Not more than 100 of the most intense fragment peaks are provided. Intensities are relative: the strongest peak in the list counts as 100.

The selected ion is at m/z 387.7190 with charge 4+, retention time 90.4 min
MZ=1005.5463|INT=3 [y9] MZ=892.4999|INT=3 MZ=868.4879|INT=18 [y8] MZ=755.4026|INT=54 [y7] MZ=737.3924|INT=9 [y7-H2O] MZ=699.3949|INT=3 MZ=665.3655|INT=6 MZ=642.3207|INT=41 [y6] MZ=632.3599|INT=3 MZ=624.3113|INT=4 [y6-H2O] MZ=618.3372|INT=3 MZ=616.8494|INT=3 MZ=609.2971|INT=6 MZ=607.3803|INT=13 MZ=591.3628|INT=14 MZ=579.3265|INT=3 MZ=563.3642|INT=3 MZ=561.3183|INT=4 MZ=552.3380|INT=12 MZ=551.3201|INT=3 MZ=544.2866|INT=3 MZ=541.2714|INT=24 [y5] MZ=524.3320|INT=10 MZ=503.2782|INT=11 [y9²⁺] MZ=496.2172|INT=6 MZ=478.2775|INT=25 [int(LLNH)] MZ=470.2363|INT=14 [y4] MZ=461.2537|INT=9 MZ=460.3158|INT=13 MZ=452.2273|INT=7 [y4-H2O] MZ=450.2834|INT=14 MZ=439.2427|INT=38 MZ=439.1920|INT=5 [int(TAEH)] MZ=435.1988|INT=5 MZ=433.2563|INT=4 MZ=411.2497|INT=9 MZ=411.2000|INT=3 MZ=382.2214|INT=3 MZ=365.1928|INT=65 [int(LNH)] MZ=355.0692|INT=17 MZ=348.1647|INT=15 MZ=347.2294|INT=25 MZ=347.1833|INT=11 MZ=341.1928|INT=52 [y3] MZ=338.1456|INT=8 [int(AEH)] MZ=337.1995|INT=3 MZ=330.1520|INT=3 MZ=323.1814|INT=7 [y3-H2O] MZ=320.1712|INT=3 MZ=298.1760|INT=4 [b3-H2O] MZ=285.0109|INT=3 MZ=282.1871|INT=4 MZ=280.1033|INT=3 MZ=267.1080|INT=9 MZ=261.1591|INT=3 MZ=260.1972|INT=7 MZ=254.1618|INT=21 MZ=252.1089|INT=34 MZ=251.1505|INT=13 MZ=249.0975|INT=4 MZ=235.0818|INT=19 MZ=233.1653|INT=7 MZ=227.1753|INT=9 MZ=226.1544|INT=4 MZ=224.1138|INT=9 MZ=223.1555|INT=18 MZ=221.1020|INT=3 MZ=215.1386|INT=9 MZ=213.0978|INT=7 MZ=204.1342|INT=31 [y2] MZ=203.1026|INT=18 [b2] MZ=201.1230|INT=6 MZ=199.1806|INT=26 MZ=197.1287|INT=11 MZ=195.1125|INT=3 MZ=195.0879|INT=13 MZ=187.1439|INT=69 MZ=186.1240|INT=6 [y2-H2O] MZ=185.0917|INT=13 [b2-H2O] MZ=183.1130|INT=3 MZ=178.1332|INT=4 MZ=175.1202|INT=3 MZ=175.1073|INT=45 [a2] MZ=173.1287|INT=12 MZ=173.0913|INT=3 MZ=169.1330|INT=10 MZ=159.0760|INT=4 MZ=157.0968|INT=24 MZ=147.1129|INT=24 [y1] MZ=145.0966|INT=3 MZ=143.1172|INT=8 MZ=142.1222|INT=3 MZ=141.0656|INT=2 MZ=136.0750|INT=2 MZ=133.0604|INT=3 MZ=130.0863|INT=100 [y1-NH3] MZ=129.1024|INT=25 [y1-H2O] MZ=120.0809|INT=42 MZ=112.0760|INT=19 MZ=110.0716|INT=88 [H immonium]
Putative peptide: TTLLNHILTAEHGK 99%
PTMs: none; Bond coverage: 10 of 13; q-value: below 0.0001; Order not fixed by the main ion series: L3-N5

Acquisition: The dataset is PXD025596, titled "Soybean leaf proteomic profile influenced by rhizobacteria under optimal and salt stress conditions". Derived from Glycine max. The sample: material: leaf; setting: growth chamber, vermiculite; time: 28 days after planting. Peptides were generated by digestion with trypsin. Instrument of acquisition: Q Exactive HF.